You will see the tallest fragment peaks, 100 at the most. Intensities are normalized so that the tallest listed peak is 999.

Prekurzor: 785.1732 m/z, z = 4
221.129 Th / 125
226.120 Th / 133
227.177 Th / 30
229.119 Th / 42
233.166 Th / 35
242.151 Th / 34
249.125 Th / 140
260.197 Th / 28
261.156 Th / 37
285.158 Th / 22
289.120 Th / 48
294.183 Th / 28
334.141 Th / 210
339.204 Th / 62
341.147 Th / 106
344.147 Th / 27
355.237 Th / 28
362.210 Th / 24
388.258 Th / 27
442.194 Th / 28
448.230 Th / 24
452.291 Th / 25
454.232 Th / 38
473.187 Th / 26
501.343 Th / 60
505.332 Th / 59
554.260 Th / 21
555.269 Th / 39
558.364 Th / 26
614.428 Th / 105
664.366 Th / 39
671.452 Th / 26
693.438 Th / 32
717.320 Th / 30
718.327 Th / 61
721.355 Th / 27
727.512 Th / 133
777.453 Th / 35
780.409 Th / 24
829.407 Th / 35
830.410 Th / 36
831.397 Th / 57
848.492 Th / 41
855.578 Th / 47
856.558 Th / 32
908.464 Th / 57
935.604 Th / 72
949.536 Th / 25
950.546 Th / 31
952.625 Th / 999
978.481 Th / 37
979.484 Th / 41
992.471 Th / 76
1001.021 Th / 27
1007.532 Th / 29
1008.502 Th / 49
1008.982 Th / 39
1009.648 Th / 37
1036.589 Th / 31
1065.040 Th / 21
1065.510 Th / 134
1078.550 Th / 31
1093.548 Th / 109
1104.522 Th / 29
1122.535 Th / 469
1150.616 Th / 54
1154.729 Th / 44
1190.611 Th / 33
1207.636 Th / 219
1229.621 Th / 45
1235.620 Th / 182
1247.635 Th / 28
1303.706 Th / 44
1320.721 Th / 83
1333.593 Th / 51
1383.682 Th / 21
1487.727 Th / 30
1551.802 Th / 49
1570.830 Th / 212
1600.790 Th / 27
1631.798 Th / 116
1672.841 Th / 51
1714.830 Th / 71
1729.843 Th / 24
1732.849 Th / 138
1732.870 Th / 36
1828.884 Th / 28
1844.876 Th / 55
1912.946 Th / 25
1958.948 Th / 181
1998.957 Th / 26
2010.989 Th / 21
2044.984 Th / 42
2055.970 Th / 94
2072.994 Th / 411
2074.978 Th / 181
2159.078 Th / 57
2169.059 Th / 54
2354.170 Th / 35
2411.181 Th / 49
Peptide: DLDELSRYPEDK(+57.02)ITPENLPQILLQLK
Confidence in the match: 0.70
Not ruled out: other, 0.30
Observed mass: 3136.664 Da
What each peak is:
b2: 229.119
y2: 260.197
int LPQ: 339.204
int PEN: 341.147
b3: 344.147
int QIL: 355.237
y3: 388.258
int TPEN: 442.194
int LPQI: 452.291
int PENL: 454.232
b4: 473.187
y4: 501.343
y5: 614.428
int PQILLQ: 693.438
y6: 727.512
b7: 829.407
b7 M+1: 830.410
y7: 855.578
y8-NH3: 935.604
y8: 952.625
b8: 992.471
b18(2+): 1093.548
b11: 1333.593
b13: 1631.798
b14-H2O: 1714.830
b14: 1732.849
b16: 1958.948
a17: 2044.984
b17-NH3: 2055.970
b17: 2072.994
b18-NH3: 2169.059
b20: 2411.181

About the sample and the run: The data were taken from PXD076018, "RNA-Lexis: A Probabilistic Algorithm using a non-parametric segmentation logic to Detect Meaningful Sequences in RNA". The sample under study is from Homo sapiens. Enzyme used for proteolysis: trypsin. Acquisition instrument: Orbitrap Exploris 480. Fragment peaks have been charge-reduced to 1+ wherever their charge could be determined.